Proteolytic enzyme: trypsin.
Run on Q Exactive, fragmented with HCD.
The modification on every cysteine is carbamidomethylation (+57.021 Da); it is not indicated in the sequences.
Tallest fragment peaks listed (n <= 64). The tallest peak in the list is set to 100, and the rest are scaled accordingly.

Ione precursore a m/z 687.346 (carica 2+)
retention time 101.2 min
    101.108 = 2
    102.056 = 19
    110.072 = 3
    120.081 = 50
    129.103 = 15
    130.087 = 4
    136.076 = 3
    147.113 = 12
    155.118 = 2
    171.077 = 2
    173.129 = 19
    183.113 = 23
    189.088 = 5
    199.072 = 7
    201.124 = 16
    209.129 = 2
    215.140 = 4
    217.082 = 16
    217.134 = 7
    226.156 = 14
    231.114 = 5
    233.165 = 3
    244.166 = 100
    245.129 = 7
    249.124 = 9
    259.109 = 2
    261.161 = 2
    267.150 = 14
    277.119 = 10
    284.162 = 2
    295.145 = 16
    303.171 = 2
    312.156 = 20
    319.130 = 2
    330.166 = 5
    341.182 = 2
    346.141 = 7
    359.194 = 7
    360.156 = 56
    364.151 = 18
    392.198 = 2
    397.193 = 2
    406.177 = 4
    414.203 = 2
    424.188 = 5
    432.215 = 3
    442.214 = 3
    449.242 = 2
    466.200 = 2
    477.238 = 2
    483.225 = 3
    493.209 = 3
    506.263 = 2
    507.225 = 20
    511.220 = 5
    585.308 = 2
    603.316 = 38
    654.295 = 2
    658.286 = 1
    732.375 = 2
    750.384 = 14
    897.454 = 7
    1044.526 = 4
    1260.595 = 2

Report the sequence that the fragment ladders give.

The neutral mass is 1372.677 Da for the 2+ precursor at m/z 687.346.

y series, read from the C-terminus, starting from water plus a proton (19.018):
y1 147.113: +128.095 = K
y2 244.166: +97.053 = P
y3 359.194: +115.028 = D
y4 506.263: +147.069 = F
y5 603.316: +97.053 = P
y6 750.384: +147.068 = F
y7 897.454: +147.070 = F
y8 1044.526: +147.072 = F
y10 1260.595: +216.069 = maybe D + T, or E + S; order not shown
From the last y ion to the intact peptide (MH+): 113.09 = L/I

b ladder, read from the N-terminal end, beginning with a proton (1.007):
b2 201.124: +200.117 = maybe L/I + S, or T + V; order not shown
b3 330.166: +129.042 = E
b4 477.238: +147.072 = F

Between the cleavages of b 201.124 and y 1260.595, by the precursor mass: 87.03 = S

ISEFFFPFDPK, calculated mass 1372.670 Da, is the peptide that was matched. Note that the steps do not separate L from I.

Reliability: firm
Ion assignments:
  101.11 imm(K)
  102.06 imm(E)
  120.08 imm(F)
  129.10 y1-H2O
  130.09 y1-NH3
  147.11 y1
  173.13 a2
  183.11 b2-H2O
  189.09 int(SE-CO)
  199.07 int(SE-H2O)
  201.12 b2
  217.08 int(SE)
  217.13 int(FP-CO)
  226.16 y2-H2O
  244.17 y2
  245.13 int(FP)
  249.12 int(EF-CO)
  259.11 int(EF-H2O)
  267.15 int(FF-CO)
  277.12 int(EF)
  295.15 int(FF)
  312.16 b3-H2O
  330.17 b3
  341.18 y3-H2O
  346.14 int(SEF-H2O)
  359.19 y3
  360.16 int(PFD)
  364.15 int(SEF)
  392.20 int(FFP)
  406.18 int(EFF-H2O)
  424.19 int(EFF)
  442.21 int(FFF)
  449.24 a4
  477.24 b4
  506.26 y4
  507.23 int(FPFD)
  511.22 int(SEFF)
  585.31 y5-H2O
  603.32 y5
  732.38 y6-H2O
  750.38 y6
  897.45 y7
  1044.53 y8
  1260.60 y10